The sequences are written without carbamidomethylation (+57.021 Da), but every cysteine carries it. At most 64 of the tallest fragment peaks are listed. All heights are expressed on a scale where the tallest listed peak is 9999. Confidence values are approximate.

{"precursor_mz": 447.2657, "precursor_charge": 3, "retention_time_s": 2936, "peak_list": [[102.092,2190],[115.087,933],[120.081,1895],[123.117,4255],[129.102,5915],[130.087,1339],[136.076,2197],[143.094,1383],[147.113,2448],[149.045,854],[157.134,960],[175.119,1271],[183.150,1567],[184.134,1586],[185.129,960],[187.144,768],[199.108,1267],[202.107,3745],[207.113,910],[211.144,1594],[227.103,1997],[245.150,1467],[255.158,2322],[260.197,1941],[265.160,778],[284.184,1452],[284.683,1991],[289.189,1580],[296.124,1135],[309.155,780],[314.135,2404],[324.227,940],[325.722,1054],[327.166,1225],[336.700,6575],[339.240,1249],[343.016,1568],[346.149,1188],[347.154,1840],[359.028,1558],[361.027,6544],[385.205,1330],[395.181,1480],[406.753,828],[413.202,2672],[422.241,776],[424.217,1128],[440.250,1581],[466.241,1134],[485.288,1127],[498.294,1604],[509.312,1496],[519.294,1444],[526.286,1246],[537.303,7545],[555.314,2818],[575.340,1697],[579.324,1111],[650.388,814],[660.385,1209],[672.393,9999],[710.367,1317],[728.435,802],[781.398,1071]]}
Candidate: ESKPIIPESVLK [fairly confident]
Calculated mass: 1338.7759 Da | Precursor error: -0.4 ppm | Intensity explained: 42% | Bonds covered: 5 of 11 | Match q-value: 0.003 | Species: Ectocarpus siliculosus
Explained peaks:
m/z 129.102: y1-H2O
m/z 130.087: y1-NH3
m/z 147.113: y1
m/z 260.197: y2
m/z 296.124: internal-PES-H2O
m/z 314.135: internal-PES
m/z 324.227: internal-PII
m/z 327.166: b3-H2O
m/z 336.700: y6++
m/z 339.240: internal-KPI
m/z 413.202: internal-PESV
m/z 424.217: b4-H2O
m/z 526.286: internal-PESVL
m/z 537.303: b5-H2O
m/z 555.314: b5
m/z 575.340: y5
m/z 650.388: b6-H2O
m/z 672.393: y6

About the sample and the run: The sample was obtained from Ectocarpus siliculosus. Sample details: strain: Ec32; material: histones from isolated nuclei; extract: acid-extracted histones, SDS-PAGE gel band, protease digest. The digest was prepared with trypsin. The mass spectrometer used was Q Exactive HF-X, with HCD as the fragmentation method.